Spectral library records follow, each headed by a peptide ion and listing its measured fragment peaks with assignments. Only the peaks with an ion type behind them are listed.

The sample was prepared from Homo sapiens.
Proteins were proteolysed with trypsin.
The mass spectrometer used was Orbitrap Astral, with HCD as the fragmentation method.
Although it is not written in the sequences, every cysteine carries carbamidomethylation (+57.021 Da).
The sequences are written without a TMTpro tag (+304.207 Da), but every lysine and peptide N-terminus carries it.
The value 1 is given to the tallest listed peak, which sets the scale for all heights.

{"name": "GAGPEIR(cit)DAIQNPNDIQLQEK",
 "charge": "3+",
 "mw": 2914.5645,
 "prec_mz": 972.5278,
 "productMz": [327.128, 362.233, 434.287, 451.317, 483.290, 485.271, 580.366, 586.813, 691.393, 708.423, 716.388, 764.407, 821.499, 829.469, 932.532, 949.564, 1101.596, 1155.595],
 "relInt": [0.43, 0.38, 0.14, 0.62, 0.13, 0.35, 0.18, 0.59, 0.42, 0.60, 1.00, 0.11, 0.69, 0.39, 0.12, 0.12, 0.54, 0.15],
 "assignment": ["int. PND", "b1", "y1-NH3", "y1", "int. IQLQ", "b7-NH3++", "y2", "b9++", "y3-NH3", "y3", "b5", "b12++", "y4", "b6", "y5-NH3", "y5", "b8", "b9-NH3"]}
Est. probability: 90%

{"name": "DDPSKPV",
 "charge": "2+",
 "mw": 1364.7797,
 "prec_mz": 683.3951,
 "productMz": [215.139, 305.215, 420.241, 530.360, 535.267, 576.329, 599.379, 617.393, 632.321, 647.441, 691.360, 716.464, 719.351, 734.472, 813.513, 831.523, 946.556],
 "relInt": [0.07, 0.17, 0.19, 0.04, 1.00, 0.26, 0.07, 0.17, 0.02, 0.12, 0.03, 0.03, 0.07, 0.04, 0.02, 0.60, 0.08],
 "assignment": ["y2", "intact tag", "b1", "int. KP", "b2", "b5++", "int. PSK-H2O", "int. PSK", "b3", "y3", "a4", "y4-H2O", "b4", "y4", "y5-H2O", "y5", "y6"]}
Est. probability: 95%